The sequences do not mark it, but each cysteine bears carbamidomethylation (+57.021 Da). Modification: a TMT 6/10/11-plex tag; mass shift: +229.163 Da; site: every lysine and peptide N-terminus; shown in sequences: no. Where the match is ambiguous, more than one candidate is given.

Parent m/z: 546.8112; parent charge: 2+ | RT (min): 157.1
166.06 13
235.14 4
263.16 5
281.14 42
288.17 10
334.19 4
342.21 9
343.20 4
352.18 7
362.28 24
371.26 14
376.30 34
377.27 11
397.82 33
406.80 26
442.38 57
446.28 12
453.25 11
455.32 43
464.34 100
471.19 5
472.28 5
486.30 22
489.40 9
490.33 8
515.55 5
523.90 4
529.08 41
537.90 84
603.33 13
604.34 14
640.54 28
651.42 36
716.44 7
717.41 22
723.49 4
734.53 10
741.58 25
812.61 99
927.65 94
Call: VLPTTADF, very high, 99%
Modifications: only the fixed ones; Formula: C48[13C]4H82N9[15N]O15; Error: +1.2 ppm; Intensity explained: 51%; Source protein: Isoleucine--tRNA ligase, cytoplasmic (IARS1, P41252); Protein's organism: Homo sapiens; Measured neutral mass: 1091.608 Da; Cleavage: one end was not made by the enzyme; Order not fixed by the main ion series: V1-L2, P3-T4
Fragment annotation: 166.06: y_1 | 263.16: y_2-H2O | 281.14: y_2 | 334.19: y_3-H2O | 352.18: y_3 | 442.38: b_2 | 453.25: y_4 | 537.90: precursor-H2O^2 | 640.54: b_4 | 651.42: y_6 | 723.49: b_5-H2O | 741.58: b_5 | 812.61: b_6 | 927.65: b_7

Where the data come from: The sample was sourced from Homo sapiens. Sample conditions: run type: fraction series; strain: Jurkat; material: cells; health: T-cell acute lymphoblastic leukemia cell line; time: 4 hours; tmt channels: vehicle (DMSO) x3, ALV1 1 µM, ALV2 1 µM; fraction: 20. Digestion enzyme: trypsin. Measured on Orbitrap Fusion Lumos (CID). Fragment masses are of low resolution, good to about 0.5 m/z.